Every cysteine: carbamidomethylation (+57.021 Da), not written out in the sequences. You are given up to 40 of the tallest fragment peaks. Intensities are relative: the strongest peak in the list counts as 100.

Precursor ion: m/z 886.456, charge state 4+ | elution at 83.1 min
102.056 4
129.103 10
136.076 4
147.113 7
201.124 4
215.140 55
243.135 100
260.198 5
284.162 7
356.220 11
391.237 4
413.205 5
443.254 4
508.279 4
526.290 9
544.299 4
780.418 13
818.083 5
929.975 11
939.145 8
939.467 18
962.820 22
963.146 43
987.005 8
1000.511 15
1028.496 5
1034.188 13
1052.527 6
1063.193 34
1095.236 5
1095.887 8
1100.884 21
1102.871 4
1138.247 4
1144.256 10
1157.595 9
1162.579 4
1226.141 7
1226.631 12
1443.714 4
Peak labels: 147.113 is y1+ +K, 260.198 is y2+ +L, 391.237 is y3+ +M, 780.418 is y14++, 929.975 is y17++ +PSD, 987.005 is y18++ +N, 1157.595 is y21++ +LEV, 1226.141 is y22++ +H, 939.145 is y25+++ +SNY, 1443.714 is y26++ +A, 962.820 is y26+++, 1000.511 is y27+++ +I, 1034.188 is y28+++ +T, 1063.193 is y29+++ +S, 1100.884 is y30+++ +I, 243.135 is b2+ +IE, 356.220 is b3+ +I, 443.254 is b4+ +S, 544.299 is b5+ +T, 129.103 is y1-H2O+, 526.290 is b5-H2O+, 215.140 is a2+, 201.124 is IS internal, 102.056 is imm(E), 136.076 is imm(Y)
Interpretation: IEISTIASNYHLEVNPSDAGNSDRVVIQEMLK
Confidence: 90%
Mods: none | Calculated mass: 3541.7723 Da | Bond coverage: 14 of 31 | Protein: Replication factor C subunit 3 (RFC3, P40938) | Taxon: Homo sapiens | Measured neutral mass: 3541.795 Da

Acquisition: Derived from Homo sapiens. Recorded for this sample: extract: whole proteome; method: triplex SILAC (light/medium/heavy), basic reversed-phase fractionation, Q Exactive; silac mix: light DMSO, medium lenalidomide 1 uM, heavy lenalidomide 10 uM; fraction: 14. Proteolysis: trypsin. The data were collected using HCD fragmentation.